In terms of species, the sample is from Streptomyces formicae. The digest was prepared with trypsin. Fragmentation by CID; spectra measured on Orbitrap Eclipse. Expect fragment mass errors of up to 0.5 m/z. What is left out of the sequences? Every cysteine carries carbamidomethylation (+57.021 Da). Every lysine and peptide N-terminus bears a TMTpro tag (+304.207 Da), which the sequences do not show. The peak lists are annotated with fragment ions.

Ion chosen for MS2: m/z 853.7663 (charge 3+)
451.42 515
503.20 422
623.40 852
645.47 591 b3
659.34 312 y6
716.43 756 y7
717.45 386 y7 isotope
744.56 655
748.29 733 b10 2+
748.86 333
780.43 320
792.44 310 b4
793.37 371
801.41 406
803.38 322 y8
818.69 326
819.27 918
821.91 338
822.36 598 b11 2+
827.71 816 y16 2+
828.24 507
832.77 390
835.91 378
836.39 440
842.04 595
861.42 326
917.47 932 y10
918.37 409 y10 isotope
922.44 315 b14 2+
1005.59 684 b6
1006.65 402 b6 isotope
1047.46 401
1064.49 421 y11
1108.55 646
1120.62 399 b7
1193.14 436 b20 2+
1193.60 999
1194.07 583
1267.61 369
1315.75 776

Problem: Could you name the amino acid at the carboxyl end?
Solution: The residue is arginine (R).

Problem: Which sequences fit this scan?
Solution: IQVFNVDFDLM[Oxidation]GGSGGQEGIR 99%

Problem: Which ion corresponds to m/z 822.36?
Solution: Identity of m/z 822.36: b11 2+ - the first 11 residues (IQVFNVDFDLM), charge 2+.

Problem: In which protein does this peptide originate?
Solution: Choice-of-anchor A family protein (KY5_0764, A0A291Q2F1), residues 236 to 256.

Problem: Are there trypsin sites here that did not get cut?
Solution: No.